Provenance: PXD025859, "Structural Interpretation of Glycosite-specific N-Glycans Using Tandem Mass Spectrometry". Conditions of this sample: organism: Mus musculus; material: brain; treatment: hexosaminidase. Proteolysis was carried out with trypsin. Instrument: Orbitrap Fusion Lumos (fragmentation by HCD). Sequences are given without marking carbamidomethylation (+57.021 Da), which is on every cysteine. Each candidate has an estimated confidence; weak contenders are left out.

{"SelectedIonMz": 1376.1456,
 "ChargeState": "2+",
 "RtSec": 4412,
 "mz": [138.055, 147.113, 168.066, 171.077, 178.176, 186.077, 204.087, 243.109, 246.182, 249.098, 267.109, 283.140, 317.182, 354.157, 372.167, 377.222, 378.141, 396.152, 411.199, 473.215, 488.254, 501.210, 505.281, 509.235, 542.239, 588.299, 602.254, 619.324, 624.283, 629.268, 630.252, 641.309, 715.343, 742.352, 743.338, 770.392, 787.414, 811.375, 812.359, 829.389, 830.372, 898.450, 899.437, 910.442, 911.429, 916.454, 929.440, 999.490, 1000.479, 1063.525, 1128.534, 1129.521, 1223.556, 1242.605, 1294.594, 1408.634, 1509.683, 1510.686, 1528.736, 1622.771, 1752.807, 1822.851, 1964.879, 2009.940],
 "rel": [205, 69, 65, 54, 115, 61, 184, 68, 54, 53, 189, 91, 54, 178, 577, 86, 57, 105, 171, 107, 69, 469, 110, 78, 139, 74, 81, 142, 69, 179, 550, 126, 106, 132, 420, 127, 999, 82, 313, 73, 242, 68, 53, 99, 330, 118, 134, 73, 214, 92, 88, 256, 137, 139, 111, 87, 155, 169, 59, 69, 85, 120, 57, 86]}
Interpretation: AYHEQ(deam)LSVAEITNACFEPANQMVK (0.70)
Neutral mass: 2750.277 Da
Peak assignments: [(147.113, "y1"), (243.109, "internal NQ"), (246.182, "y2"), (249.098, "internal HE-H2O"), (267.109, "internal HE"), (283.140, "internal PAN"), (354.157, "b3-H2O"), (372.167, "b3"), (377.222, "y3"), (378.141, "internal HEQ(deam)-H2O"), (396.152, "internal HEQ(deam)"), (411.199, "internal PANQ"), (473.215, "a4"), (488.254, "y4-NH3"), (501.210, "b4"), (505.281, "y4"), (509.235, "internal HEQ(deam)L"), (542.239, "internal PANQM"), (602.254, "a5"), (619.324, "y5"), (630.252, "b5"), (641.309, "internal PANQMV"), (715.343, "a6"), (743.338, "b6"), (770.392, "y7-NH3"), (787.414, "y7"), (812.359, "b7-H2O"), (830.372, "b7"), (898.450, "y8-H2O"), (899.437, "y8-NH3"), (911.429, "b8-H2O"), (916.454, "y8"), (929.440, "b8"), (1000.479, "b9"), (1063.525, "y9"), (1129.521, "b10"), (1223.556, "y10"), (1242.605, "b11"), (1294.594, "y11"), (1408.634, "y12"), (1509.683, "y13"), (1510.686, "y13 iso1"), (1528.736, "b14"), (1622.771, "y14"), (1822.851, "y16"), (1964.879, "b17")]